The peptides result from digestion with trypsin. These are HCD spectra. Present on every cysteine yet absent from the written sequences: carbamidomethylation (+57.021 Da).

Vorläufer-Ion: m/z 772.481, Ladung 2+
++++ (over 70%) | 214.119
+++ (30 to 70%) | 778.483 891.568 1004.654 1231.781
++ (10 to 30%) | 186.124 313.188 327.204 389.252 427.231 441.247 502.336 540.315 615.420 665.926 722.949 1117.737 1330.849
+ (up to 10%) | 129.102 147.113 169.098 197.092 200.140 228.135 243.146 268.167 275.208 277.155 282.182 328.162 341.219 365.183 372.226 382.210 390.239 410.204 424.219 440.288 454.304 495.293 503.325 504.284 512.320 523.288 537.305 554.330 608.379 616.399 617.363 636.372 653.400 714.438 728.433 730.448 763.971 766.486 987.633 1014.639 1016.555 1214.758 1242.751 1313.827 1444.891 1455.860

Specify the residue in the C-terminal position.
K, that is, lysine.

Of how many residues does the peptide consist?
The peptide has 13 residues.

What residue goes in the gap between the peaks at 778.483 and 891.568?
A gap of 113.085 fits leucine or isoleucine (L/I), residue mass 113.084.

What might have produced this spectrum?
1) VNVNLLIYLLNKK [99%]

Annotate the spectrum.
129.102: y1-H2O
147.113: y1
186.124: a2
197.092: b2-NH3
200.140: int NL-CO
214.119: b2
228.135: int NL
243.146: int NK
275.208: y2
277.155: int IY
313.188: b3
327.204: int VNL
328.162: int NVN
341.219: int NLL
372.226: y3-NH3
389.252: y3
390.239: int LIY
410.204: b4-NH3
427.231: b4
440.288: int VNLL
441.247: int NVNL
454.304: int NLLI
502.336: y4
503.325: int LLIY
504.284: int YLLN
512.320: a5
523.288: b5-NH3
540.315: b5
615.420: y5
616.399: y10 2+
636.372: b6-NH3
653.400: b6
665.926: y11 2+
714.438: y12-NH3 2+
722.949: y12 2+
763.971: precursor-NH3 2+
766.486: b7
778.483: y6
891.568: y7
987.633: y8-NH3
1004.654: y8
1117.737: y9
1214.758: y10-NH3
1231.781: y10
1313.827: y11-NH3
1330.849: y11
1444.891: y12